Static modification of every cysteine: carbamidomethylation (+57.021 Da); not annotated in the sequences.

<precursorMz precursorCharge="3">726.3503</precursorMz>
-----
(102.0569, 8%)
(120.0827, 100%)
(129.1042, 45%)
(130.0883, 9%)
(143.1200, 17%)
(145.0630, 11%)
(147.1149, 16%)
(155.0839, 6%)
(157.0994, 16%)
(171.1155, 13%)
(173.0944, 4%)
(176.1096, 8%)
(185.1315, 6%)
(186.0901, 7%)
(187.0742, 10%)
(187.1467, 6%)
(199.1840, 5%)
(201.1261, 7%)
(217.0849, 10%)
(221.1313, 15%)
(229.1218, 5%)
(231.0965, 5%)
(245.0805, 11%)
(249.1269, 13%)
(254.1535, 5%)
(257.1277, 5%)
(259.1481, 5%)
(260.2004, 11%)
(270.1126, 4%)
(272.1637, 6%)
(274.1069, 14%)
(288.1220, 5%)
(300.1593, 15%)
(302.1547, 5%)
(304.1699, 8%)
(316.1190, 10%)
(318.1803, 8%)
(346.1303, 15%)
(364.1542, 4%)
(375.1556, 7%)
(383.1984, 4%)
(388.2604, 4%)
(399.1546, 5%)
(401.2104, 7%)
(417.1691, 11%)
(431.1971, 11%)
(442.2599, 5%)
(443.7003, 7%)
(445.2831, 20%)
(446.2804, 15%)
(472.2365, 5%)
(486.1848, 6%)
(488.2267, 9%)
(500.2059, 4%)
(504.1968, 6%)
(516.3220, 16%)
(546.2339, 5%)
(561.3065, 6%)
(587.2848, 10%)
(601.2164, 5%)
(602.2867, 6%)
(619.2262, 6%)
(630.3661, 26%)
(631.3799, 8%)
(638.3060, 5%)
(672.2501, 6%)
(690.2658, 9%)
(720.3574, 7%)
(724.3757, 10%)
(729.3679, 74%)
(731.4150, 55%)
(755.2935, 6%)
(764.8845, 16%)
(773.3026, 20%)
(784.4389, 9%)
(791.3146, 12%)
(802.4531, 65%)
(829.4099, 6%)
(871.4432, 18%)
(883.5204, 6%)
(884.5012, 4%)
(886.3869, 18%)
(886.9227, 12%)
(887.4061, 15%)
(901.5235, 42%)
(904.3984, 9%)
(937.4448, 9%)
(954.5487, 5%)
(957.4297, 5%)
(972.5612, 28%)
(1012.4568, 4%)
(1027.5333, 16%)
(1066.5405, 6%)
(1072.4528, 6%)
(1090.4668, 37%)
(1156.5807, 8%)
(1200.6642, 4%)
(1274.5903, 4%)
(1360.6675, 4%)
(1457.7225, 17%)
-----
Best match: GVFTDEAPGFEGVFYDKGNK
Estimated probability: 90%
Alternatives: none found
Modified residues: none
Elemental formula: C100H141N23O32
Calculated mass: 2176.0113 Da
Precursor mass error: +8.2 ppm
Explained intensity: 38%
From protein: Isoleucine--tRNA ligase (ileS, A0AAW9KAK8)
Position in protein: 351-370
Species: Carnobacterium maltaromaticum
Residues the ladder does not order: G1-V2, G9-F10, G12-V13, G18-N19
Peak labels:
* 120.0827 = Imm-F
* 729.3679 = y13++
* 129.1042 = a2
* 871.4432 = y7
* 1457.7225 = y13
* 157.0994 = b2
* 764.8845 = y14++
* 1027.5333 = y9
* 147.1149 = y1
* 446.2804 = y4
* 346.1303 = internal-TDE
* 886.9227 = y16++
* 417.1691 = internal-TDEA
* 431.1971 = internal-PGFE
* 724.3757 = y6
* 316.1190 = internal-DEA
* 130.0883 = y1-NH3
* 937.4448 = y17++
* 1156.5807 = y10
* 102.0569 = Imm-E
* 304.1699 = b3
* 318.1803 = y3
* 720.3574 = y13-H2O++
* 561.3065 = y5
* 829.4099 = y15++
* 302.1547 = internal-PGF
* 364.1542 = internal-FTD
* 1360.6675 = y12
Probable second peptide in the scan: SGETEDATIADIAVATNAGQIK [z=3] - b2 145.0630, y2 260.2004, b3 274.1069, b4 375.1556, y3 388.2604, y4 445.2831, b5 504.1968, y5 516.3220, b6 619.2262, y6 630.3661, b7 690.2658, y7 731.4150, b8 791.3146, y8 802.4531, y9 901.5235, b9 904.3984, y10 972.5612, b11 1090.4668, b13 1274.5903

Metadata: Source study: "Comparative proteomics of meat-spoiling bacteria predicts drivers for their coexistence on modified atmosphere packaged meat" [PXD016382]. Sample details: material: bacterial cells; medium: meat simulation medium; time: exponential growth phase. enzyme=trypsin. For these measurements the instrument was Q Exactive HF-X and fragmentation was done by HCD.